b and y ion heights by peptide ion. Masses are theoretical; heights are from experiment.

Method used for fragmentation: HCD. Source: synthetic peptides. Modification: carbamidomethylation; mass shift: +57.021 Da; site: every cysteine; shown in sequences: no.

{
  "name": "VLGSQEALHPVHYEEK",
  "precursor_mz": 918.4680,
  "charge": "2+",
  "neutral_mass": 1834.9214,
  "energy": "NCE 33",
  "ms2": [
  {"mass": 147.1128, "relInt": 5, "ion": "y1"},
  {"mass": 213.1598, "relInt": 14, "ion": "b2"},
  {"mass": 270.1812, "relInt": 6, "ion": "b3"},
  {"mass": 276.1554, "relInt": 10, "ion": "y2"},
  {"mass": 405.1980, "relInt": 5, "ion": "y3"},
  {"mass": 568.2613, "relInt": 28, "ion": "y4"},
  {"mass": 614.3144, "relInt": 4, "ion": "b6"},
  {"mass": 685.3515, "relInt": 10, "ion": "b7"},
  {"mass": 705.3203, "relInt": 44, "ion": "y5"},
  {"mass": 783.8810, "relInt": 7, "ion": "y13^2"},
  {"mass": 804.3887, "relInt": 4, "ion": "y6"},
  {"mass": 812.3917, "relInt": 11, "ion": "y14^2"},
  {"mass": 868.9338, "relInt": 10, "ion": "y15^2"},
  {"mass": 901.4414, "relInt": 100, "ion": "y7"},
  {"mass": 935.4945, "relInt": 27, "ion": "b9"},
  {"mass": 1038.5004, "relInt": 29, "ion": "y8"},
  {"mass": 1131.6157, "relInt": 6, "ion": "b11"},
  {"mass": 1151.5844, "relInt": 15, "ion": "y9"},
  {"mass": 1222.6215, "relInt": 18, "ion": "y10"},
  {"mass": 1351.6641, "relInt": 10, "ion": "y11"},
  {"mass": 1479.7227, "relInt": 6, "ion": "y12"},
  {"mass": 1623.7761, "relInt": 17, "ion": "y14"}
]
}

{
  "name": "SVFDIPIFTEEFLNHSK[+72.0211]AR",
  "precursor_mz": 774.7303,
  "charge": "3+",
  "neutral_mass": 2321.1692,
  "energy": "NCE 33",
  "ms2": [
  {"mass": 175.1190, "relInt": 61, "ion": "y1"},
  {"mass": 187.1077, "relInt": 100, "ion": "b2"},
  {"mass": 246.1561, "relInt": 11, "ion": "y2"},
  {"mass": 334.1761, "relInt": 8, "ion": "b3"},
  {"mass": 446.2722, "relInt": 18, "ion": "y3"},
  {"mass": 449.2031, "relInt": 46, "ion": "b4"},
  {"mass": 533.3042, "relInt": 32, "ion": "y4"},
  {"mass": 587.3042, "relInt": 5, "ion": "y9^2"},
  {"mass": 670.3631, "relInt": 33, "ion": "y5"},
  {"mass": 702.3493, "relInt": 6, "ion": "y11^2"},
  {"mass": 775.8835, "relInt": 24, "ion": "y12^2"},
  {"mass": 784.4060, "relInt": 44, "ion": "y6"},
  {"mass": 832.4255, "relInt": 6, "ion": "y13^2"},
  {"mass": 880.9520, "relInt": 38, "ion": "y14^2"},
  {"mass": 897.4901, "relInt": 31, "ion": "y7"},
  {"mass": 1044.5585, "relInt": 32, "ion": "y8"},
  {"mass": 1173.6011, "relInt": 28, "ion": "y9"},
  {"mass": 1302.6437, "relInt": 21, "ion": "y10"},
  {"mass": 1403.6914, "relInt": 28, "ion": "y11"},
  {"mass": 1550.7598, "relInt": 23, "ion": "y12"}
]
}

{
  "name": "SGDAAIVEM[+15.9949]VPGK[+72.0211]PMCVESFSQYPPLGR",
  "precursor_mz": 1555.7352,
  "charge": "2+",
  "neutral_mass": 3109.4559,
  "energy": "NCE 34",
  "ms2": [
  {"mass": 175.1190, "relInt": 11, "ion": "y1"},
  {"mass": 232.1404, "relInt": 9, "ion": "y2"},
  {"mass": 260.0877, "relInt": 4, "ion": "b3"},
  {"mass": 331.1248, "relInt": 9, "ion": "b4"},
  {"mass": 402.1619, "relInt": 22, "ion": "b5"},
  {"mass": 442.2773, "relInt": 9, "ion": "y4"},
  {"mass": 515.2460, "relInt": 9, "ion": "b6"},
  {"mass": 539.3300, "relInt": 89, "ion": "y5"},
  {"mass": 614.3144, "relInt": 5, "ion": "b7"},
  {"mass": 702.3933, "relInt": 100, "ion": "y6"}
]
}

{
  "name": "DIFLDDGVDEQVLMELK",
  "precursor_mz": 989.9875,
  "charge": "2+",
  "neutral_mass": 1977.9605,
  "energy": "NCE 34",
  "ms2": [
  {"mass": 147.1128, "relInt": 21, "ion": "y1"},
  {"mass": 229.1183, "relInt": 91, "ion": "b2"},
  {"mass": 260.1969, "relInt": 27, "ion": "y2"},
  {"mass": 376.1867, "relInt": 56, "ion": "b3"},
  {"mass": 389.2395, "relInt": 10, "ion": "y3"},
  {"mass": 520.2800, "relInt": 31, "ion": "y4"},
  {"mass": 633.3640, "relInt": 31, "ion": "y5"},
  {"mass": 732.4324, "relInt": 12, "ion": "y6"},
  {"mass": 860.4910, "relInt": 7, "ion": "y7"},
  {"mass": 989.5336, "relInt": 11, "ion": "y8"},
  {"mass": 990.4415, "relInt": 100, "ion": "b9"},
  {"mass": 1104.5605, "relInt": 33, "ion": "y9"},
  {"mass": 1203.6289, "relInt": 6, "ion": "y10"},
  {"mass": 1260.6504, "relInt": 16, "ion": "y11"},
  {"mass": 1375.6774, "relInt": 18, "ion": "y12"},
  {"mass": 1490.7043, "relInt": 18, "ion": "y13"},
  {"mass": 1603.7883, "relInt": 7, "ion": "y14"}
]
}

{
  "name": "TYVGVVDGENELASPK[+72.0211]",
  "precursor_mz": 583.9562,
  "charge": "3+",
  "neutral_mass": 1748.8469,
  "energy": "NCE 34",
  "ms2": [
  {"mass": 110.0706, "relInt": 100, "ion": "y1^2"},
  {"mass": 265.1183, "relInt": 24, "ion": "b2"},
  {"mass": 316.1867, "relInt": 12, "ion": "y2"},
  {"mass": 364.1867, "relInt": 10, "ion": "b3"},
  {"mass": 566.2618, "relInt": 13, "ion": "y10^2"},
  {"mass": 920.4360, "relInt": 36, "ion": "b9"}
]
}